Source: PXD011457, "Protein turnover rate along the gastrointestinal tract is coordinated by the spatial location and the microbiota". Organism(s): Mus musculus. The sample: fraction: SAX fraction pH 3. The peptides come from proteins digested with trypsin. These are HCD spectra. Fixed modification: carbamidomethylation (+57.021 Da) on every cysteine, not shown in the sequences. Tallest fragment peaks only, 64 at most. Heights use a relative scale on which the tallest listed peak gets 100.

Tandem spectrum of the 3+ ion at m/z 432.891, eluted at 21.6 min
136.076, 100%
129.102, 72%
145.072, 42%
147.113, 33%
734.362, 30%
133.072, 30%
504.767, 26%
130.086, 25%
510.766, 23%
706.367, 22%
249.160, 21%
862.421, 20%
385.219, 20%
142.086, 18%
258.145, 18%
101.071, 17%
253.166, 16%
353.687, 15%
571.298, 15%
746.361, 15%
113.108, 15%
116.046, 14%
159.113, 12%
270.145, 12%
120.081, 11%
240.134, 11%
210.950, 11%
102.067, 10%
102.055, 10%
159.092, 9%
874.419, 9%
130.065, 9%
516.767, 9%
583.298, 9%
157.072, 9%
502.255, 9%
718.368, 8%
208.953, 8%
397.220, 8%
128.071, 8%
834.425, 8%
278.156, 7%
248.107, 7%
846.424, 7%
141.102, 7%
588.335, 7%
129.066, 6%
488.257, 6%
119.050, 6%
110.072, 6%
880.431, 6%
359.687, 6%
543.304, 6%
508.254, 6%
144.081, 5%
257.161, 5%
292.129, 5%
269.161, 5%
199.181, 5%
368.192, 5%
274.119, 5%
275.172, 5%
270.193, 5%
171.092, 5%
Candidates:
  KCKPYGQKCK 0.90
Mods: only the fixed ones; Calculated monoisotopic mass: 1295.6478 Da; Bond coverage: 5 of 9; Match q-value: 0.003; Taxon: Mus musculus; Order not shown by the fragments: K1-C2, P4-G6, K8-C9
Peaks accounted for:
ion	m/z
immonium Q	101.071
y1-H2O	129.102
y1-NH3	130.086
immonium Y	136.076
b2++	145.072
y1	147.113
y8++	504.767
a6	706.367
b6	734.362
a7	834.425
b7	862.421
y7	880.431